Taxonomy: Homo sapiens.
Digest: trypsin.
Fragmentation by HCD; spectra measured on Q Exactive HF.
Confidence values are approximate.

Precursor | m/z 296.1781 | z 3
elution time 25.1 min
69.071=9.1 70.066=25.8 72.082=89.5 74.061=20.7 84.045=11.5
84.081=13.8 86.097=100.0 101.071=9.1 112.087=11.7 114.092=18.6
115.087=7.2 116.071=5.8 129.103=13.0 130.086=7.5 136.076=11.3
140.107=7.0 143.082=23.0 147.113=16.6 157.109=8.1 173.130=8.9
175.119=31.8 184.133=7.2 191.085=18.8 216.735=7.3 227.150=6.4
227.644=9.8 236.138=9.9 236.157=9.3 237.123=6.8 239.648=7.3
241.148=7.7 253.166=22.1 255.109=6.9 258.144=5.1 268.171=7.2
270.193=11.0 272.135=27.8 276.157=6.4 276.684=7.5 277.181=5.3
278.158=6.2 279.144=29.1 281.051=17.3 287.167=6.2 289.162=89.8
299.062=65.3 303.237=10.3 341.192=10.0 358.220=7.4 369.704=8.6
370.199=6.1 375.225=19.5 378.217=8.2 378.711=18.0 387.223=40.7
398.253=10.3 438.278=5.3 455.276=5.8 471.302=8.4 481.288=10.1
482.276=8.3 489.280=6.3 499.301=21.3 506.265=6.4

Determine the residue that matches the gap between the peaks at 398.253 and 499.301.
The gap amounts to 101.048; the matching residue is threonine (T) at residue mass 101.048.

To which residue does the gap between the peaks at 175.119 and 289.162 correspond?
The match is asparagine (N): gap 114.043, residue mass 114.043.

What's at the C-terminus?
R = arginine.

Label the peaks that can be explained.
175.119 [y1] | 289.162 [y2] | 489.280 [y4] | 387.223 [y6^2+] | 270.193 [b2] | 398.253 [b3] | 499.301 [b4] | 157.109 [y1-H2O] | 272.135 [y2-NH3] | 236.138 [y4-H2O^2+] | 378.217 [y6-H2O^2+] | 378.711 [y6-NH3^2+] | 253.166 [b2-NH3] | 481.288 [b4-H2O] | 482.276 [b4-NH3] | 241.148 [b4-H2O^2+] | 471.302 [a4] | 72.082 [immonium V] | 74.061 [immonium T] | 84.045 [immonium Q-NH3] | 86.097 [immonium L/I] | 101.071 [immonium Q] | 112.087 [immonium R-NH3]

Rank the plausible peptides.
IRQTVNR
Reliability: 99%